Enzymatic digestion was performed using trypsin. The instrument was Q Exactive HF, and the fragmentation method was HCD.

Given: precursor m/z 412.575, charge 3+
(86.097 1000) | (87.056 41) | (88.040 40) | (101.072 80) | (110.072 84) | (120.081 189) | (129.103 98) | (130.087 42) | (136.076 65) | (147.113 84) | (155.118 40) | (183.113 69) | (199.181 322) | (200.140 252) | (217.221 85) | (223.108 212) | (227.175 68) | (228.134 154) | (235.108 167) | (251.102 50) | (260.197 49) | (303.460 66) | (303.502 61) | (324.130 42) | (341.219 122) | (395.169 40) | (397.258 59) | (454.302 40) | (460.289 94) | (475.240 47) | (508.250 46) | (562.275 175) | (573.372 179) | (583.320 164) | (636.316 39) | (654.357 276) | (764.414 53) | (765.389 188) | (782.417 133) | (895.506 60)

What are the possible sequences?
LLNLQAGEHLK 0.99

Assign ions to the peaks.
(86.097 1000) imm L/I | (87.056 41) imm N | (88.040 40) unassigned | (101.072 80) imm Q | (110.072 84) imm H | (120.081 189) unassigned | (129.103 98) y1-H2O | (130.087 42) y1-NH3 | (136.076 65) unassigned | (147.113 84) y1 | (155.118 40) unassigned | (183.113 69) unassigned | (199.181 322) a2 | (200.140 252) int LN-CO | (217.221 85) unassigned | (223.108 212) unassigned | (227.175 68) b2 | (228.134 154) int LN | (235.108 167) unassigned | (251.102 50) unassigned | (260.197 49) y2 | (303.460 66) unassigned | (303.502 61) unassigned | (324.130 42) int GEH | (341.219 122) b3 | (395.169 40) int AGEH | (397.258 59) y3 | (454.302 40) b4 | (460.289 94) unassigned | (475.240 47) unassigned | (508.250 46) unassigned | (562.275 175) unassigned | (573.372 179) unassigned | (583.320 164) y5 | (636.316 39) unassigned | (654.357 276) y6 | (764.414 53) unassigned | (765.389 188) y7-NH3 | (782.417 133) y7 | (895.506 60) y8

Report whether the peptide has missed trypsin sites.
There are none.

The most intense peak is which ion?
mz=86.097; ion=imm L/I; description=the immonium ion of leucine or isoleucine

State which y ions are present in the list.
y1, y2, y3, y5, y6, y7 and y8.

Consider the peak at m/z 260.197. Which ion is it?
Peak m/z 260.197 -> y2: the last 2 residues (LK), charge 1+.